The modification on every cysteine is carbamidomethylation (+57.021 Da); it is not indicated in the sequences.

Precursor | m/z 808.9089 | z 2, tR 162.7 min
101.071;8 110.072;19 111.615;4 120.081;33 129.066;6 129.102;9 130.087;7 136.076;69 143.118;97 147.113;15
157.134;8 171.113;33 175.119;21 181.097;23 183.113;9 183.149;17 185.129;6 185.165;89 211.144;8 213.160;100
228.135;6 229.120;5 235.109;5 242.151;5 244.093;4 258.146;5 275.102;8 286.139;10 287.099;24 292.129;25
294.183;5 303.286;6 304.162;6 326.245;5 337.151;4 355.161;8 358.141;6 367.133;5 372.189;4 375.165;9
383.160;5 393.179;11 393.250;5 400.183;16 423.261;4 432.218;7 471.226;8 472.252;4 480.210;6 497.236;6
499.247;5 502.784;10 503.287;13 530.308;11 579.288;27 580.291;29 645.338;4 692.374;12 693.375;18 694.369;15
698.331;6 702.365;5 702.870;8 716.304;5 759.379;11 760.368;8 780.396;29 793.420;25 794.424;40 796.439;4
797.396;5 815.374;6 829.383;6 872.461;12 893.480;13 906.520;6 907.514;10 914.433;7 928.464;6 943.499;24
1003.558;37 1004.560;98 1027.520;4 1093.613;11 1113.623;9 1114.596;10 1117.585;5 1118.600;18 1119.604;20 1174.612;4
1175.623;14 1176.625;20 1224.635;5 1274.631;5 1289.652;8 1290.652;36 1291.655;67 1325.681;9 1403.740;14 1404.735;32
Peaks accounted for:
  101.071 imm(Q)
  129.102 y1-H2O
  130.087 y1-NH3
  136.076 imm(Y)
  147.113 y1
  275.102 b2-NH3
  292.129 b2
  375.165 b3-H2O
  393.179 b3
  423.261 y3
  780.396 y6
  893.480 y7
  1224.635 y10
  1325.681 y11
Assignment: YQTMSILPMELYK
Conf.: good
Calculated mass: 1615.7990 Da; Error: +2.6 ppm; Bond coverage: 6 of 12; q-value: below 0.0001; Protein match: Ras/Rap GTPase-activating protein SynGAP (SYNGAP1, Q96PV0); Order taken from the database: Y1-Q2, M4-I6, P8-E10, L11-Y12

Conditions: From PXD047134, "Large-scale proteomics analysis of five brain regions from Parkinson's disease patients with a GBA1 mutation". Organism(s): Homo sapiens. Protease used: trypsin. Instrument: Q Exactive HF, HCD.